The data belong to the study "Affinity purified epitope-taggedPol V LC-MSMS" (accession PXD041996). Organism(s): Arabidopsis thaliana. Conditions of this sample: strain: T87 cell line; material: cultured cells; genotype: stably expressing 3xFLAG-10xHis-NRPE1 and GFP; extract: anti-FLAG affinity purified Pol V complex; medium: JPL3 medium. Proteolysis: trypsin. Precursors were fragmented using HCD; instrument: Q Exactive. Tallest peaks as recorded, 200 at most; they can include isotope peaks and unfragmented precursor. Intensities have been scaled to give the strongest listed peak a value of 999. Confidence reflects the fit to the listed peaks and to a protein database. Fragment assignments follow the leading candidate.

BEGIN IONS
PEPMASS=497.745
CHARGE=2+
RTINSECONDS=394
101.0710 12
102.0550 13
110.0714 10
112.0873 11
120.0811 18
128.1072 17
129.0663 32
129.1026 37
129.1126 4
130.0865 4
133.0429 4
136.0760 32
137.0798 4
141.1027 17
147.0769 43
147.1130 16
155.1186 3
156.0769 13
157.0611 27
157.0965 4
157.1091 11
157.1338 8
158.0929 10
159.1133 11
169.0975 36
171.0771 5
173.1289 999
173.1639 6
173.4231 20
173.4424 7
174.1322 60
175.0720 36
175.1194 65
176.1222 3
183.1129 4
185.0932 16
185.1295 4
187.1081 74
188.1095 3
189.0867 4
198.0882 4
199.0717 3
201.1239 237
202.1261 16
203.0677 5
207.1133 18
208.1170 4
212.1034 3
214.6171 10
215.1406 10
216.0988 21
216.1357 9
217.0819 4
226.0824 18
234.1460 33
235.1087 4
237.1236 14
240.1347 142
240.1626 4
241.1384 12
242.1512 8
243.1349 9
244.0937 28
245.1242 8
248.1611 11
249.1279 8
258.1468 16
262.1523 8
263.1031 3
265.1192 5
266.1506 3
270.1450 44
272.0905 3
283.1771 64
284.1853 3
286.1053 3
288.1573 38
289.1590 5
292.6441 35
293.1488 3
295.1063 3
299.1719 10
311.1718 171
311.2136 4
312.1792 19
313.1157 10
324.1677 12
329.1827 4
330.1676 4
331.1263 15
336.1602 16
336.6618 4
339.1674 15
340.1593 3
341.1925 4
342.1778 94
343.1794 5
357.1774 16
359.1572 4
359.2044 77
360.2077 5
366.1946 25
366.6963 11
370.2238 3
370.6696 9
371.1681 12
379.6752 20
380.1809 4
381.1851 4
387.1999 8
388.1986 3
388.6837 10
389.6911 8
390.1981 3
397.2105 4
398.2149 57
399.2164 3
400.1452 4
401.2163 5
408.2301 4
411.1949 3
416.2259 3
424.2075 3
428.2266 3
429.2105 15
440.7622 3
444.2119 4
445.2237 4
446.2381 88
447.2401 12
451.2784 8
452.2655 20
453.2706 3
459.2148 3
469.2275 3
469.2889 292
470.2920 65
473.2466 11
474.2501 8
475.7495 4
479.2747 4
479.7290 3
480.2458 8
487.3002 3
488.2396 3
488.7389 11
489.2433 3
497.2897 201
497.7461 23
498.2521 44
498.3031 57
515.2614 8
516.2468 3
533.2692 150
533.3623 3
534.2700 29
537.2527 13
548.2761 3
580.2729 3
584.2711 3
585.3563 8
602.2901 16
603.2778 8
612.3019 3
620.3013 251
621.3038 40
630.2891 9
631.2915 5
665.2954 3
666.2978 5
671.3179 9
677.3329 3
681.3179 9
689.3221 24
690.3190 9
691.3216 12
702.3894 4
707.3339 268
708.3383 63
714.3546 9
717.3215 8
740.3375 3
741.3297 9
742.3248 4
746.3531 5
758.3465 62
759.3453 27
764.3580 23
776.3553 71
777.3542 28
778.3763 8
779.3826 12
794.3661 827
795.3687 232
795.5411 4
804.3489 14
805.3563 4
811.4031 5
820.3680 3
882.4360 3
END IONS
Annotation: 173.1289 is a2 | 794.3661 is y8 | 707.3339 is y7 | 620.3013 is y6 | 201.1239 is b2 | 795.3687 is y8 isotope | 533.2692 is y5 | 342.1778 is y3-17 | 446.2381 is y4 | 359.2044 is y3 | 776.3553 is y8-18 | 175.1194 is y1 | 708.3383 is y7 isotope | 270.1450 is b3-18 | 147.0769 is SS-28 internal | 621.3038 is y6 isotope | 288.1573 is b3 | 175.0720 is SS internal | 534.2700 is y5 isotope | 777.3542 is y8-18 isotope | 157.0611 is SS-18 internal | 689.3221 is y7-18 | 497.7461 is precursor^2 | 202.1261 is b2 isotope | 357.1774 is b4-18 | 185.0932 is SP internal | 602.2901 is y6-18 | 429.2105 is y4-17 | 447.2401 is y4 isotope | 157.1091 is y1-18 | 112.0873 is R-17 immonium | 488.7389 is precursor-18^2 | 388.6837 is y8-18^2 | 158.0929 is y1-17 | 690.3190 is y7-18 isotope | 245.1242 is y2-17 | 515.2614 is y5-18 | 262.1523 is y2 | 603.2778 is y6-17 | 343.1794 is y3-17 isotope | 289.1590 is b3 isotope | 360.2077 is y3 isotope | 359.1572 is SSSP internal | 157.0965 is SP-28 internal | 341.1925 is y3-18 | 445.2237 is y9-18^2 | 444.2119 is b5-18 | 129.1126 is R immonium | 183.1129 is b2-18 | 489.2433 is precursor-18^2 isotope | 428.2266 is y4-18 | 176.1222 is y1 isotope | 820.3680 is b9 | 516.2468 is y5-17
Proposed peptides:
- SLSSSSSPSR | confident, 99%
Modifications: none | Molecular formula: C38H67N13O18 | Share of listed intensity explained: 61%